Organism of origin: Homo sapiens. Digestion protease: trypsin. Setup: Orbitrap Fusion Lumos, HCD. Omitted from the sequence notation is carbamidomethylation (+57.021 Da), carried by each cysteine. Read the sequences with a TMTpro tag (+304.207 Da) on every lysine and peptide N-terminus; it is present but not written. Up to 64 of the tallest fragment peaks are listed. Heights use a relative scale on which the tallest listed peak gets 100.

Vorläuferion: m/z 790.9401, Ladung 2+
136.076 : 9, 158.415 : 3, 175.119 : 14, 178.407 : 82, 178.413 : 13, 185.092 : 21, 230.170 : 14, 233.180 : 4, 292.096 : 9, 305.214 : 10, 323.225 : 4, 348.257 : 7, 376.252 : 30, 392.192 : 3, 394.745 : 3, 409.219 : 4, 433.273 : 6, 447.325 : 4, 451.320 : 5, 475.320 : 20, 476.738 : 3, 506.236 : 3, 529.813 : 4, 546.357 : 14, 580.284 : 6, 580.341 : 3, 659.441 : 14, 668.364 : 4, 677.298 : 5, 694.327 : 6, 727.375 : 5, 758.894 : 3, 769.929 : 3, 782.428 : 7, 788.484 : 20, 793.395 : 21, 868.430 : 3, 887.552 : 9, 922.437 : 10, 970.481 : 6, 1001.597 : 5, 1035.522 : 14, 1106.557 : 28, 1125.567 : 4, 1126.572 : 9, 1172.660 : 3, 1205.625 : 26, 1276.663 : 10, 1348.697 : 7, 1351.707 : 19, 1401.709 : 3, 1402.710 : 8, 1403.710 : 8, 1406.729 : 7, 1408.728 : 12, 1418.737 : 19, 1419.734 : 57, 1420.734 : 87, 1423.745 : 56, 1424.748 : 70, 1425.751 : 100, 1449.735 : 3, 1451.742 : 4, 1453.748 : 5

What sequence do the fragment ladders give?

At charge 2+, a precursor m/z of 790.9401 gives a neutral mass of 1579.866 Da.

Beginning at water plus a proton (19.018), read the y ions from the C-terminus:
y1 175.119: +156.101 = R
y3 409.219: +234.100 = a gap that fits A + Y, or F + S, or H + P (order open)
y5 580.284: +171.065 = a gap that fits G + N (order open)
y6 694.327: +114.043 = N
y7 793.395: +99.068 = V
y8 922.437: +129.042 = E
y9 1035.522: +113.085 = L/I
y10 1106.557: +71.035 = A
y11 1205.625: +99.068 = V
Beyond the last y ion, up to the whole peptide (MH+): 375.25 = A with the terminal +304.21

b ions in order from the N-terminus, measured from a proton (1.007):
b1 376.252: +375.245 = A with the terminal +304.21
b2 475.320: +99.068 = V
b3 546.357: +71.037 = A
b4 659.441: +113.084 = L/I
b5 788.484: +129.043 = E
b6 887.552: +99.068 = V
b7 1001.597: +114.045 = N
b9 1172.660: +171.063 = a gap that fits G + N (order open)
(MH+ - H2O) less the final b ion: 390.20 = residues left unassigned

Result: AVALEVN<gap 171.063><gap 234.100>R, incomplete where a mass is shown. Leu and Ile weigh the same, so both are written L.

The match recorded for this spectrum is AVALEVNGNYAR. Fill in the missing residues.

GN accounts for the 171.063 gap (calc. 171.064).
YA accounts for the 234.100 gap (calc. 234.100).
The peptide's calculated mass is 1579.864 Da.

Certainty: almost certain, 99%
Matched peaks:
* 175.12 = y1
* 409.22 = y3
* 580.28 = y5
* 694.33 = y6
* 793.40 = y7
* 922.44 = y8
* 1035.52 = y9
* 1106.56 = y10
* 1205.63 = y11
* 376.25 = b1
* 475.32 = b2
* 546.36 = b3
* 659.44 = b4
* 788.48 = b5
* 887.55 = b6
* 1001.60 = b7
* 1172.66 = b9
* 392.19 = y3-NH3
* 506.24 = y4-NH3
* 677.30 = y6-NH3
* 348.26 = a1
* 447.33 = a2
* 782.43 = p-NH3^2
* 136.08 = imm Y
* 305.21 = cleaved tag